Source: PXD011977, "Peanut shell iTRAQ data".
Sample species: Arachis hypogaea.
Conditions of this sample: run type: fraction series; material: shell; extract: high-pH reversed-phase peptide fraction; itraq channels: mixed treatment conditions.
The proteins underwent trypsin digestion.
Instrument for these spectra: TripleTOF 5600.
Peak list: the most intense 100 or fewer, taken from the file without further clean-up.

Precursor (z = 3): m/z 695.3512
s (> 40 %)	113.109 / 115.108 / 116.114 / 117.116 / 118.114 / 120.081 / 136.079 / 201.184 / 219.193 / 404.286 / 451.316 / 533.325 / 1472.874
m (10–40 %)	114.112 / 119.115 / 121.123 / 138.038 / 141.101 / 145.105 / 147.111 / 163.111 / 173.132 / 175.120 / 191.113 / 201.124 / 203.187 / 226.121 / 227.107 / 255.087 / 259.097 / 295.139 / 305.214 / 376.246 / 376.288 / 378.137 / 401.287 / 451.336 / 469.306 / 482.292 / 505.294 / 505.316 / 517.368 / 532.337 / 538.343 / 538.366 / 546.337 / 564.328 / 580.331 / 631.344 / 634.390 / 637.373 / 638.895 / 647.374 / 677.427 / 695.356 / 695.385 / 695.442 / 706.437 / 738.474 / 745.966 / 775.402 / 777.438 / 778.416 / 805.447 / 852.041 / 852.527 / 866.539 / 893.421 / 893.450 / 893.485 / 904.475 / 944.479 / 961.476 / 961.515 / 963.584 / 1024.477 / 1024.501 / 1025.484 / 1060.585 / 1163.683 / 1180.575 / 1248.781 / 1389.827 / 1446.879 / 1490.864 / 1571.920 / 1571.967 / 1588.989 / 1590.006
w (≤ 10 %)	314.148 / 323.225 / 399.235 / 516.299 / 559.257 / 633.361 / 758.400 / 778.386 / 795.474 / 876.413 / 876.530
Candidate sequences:
1. (itraq8)-VENQEGVMN(deam)FDDILR [99%]
PTMs: an iTRAQ 8-plex tag on the N-terminus and deamidation on N9 | Elemental formula: C82[13C]7H142N23[15N]O31S | Theoretical neutral mass: 2083.0199 Da | Precursor mass error: +5.7 ppm | Share of listed intensity explained: 37% | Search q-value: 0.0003 | Measured neutral mass: 2083.032 Da | Stretches of unproven order: Q4-E5
Marked peaks:
113.109	tag reporter
114.112	tag reporter
115.108	tag reporter
116.114	tag reporter
117.116	tag reporter
118.114	tag reporter
119.115	tag reporter
175.120	y1
305.214	whole tag
376.288	a1
401.287	y3
404.286	b1
533.325	b2
631.344	y5
647.374	b3
695.356	precursor³⁺
758.400	b4-NH3
778.416	y6
876.413	y7-NH3
893.450	y7
904.475	b5
944.479	b6-NH3
961.476	b6
1024.477	y8
1025.484	y8 13C
1060.585	b7
1180.575	y10